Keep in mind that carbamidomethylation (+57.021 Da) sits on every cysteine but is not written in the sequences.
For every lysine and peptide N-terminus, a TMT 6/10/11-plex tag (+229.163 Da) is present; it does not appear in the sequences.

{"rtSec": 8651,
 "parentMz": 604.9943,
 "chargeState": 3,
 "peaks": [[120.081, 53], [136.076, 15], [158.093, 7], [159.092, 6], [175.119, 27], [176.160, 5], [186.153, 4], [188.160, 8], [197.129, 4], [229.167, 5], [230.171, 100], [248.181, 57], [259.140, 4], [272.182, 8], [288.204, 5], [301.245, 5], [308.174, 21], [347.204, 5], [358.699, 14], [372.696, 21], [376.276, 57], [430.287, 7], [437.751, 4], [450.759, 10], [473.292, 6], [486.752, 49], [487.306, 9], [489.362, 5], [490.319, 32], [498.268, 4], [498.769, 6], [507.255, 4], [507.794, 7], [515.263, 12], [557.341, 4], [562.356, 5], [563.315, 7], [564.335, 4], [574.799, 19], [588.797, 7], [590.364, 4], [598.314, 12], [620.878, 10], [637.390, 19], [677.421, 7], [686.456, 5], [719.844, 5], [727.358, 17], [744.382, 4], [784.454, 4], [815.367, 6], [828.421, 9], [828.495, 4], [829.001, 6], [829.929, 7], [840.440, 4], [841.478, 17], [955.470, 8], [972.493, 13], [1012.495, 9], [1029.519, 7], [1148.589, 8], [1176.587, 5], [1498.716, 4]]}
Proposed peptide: NRDELN[+0.9840]GFFNK 99%
Mods: deamidation on N6 | Formula: C75[13C]8H127N19[15N]2O24 | Error: +2.1 ppm | Explained intensity: 59% | Cleavages seen: 7 of 10 | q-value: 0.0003 | Source protein: Thromboxane-A synthase (TBXAS1, P24557) | Protein positions: 247-257 | Taxon: Homo sapiens | Stretches of unproven order: N1-D3, L5-N6
Ions assigned: 230.171 [tag ion], 376.276 [y1], 120.081 [imm F], 486.752 [b6++], 490.319 [y2], 308.174 [b3++], 372.696 [b4++], 637.390 [y3], 841.478 [y5], 727.358 [b4-NH3], 972.493 [b6], 515.263 [b7++], 598.314 [b3-NH3], 1012.495 [b7-NH3], 1148.589 [a8], 955.470 [b6-NH3], 588.797 [b8++], 1029.519 [b7], 473.292 [y2-NH3], 1176.587 [b8], 840.440 [b5-NH3], 744.382 [b4], 784.454 [y4]

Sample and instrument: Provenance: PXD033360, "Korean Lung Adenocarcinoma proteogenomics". The sample was obtained from Homo sapiens. The sample: material: lung tissue; clinical group: never-smoker lung adenocarcinoma without EGFR or ALK alteration; extract: tryptic peptides, high-pH reversed-phase fraction, global proteome; fraction: 17. The proteins underwent trypsin digestion. The fragmentation method was HCD, and the measurements were made on Q Exactive.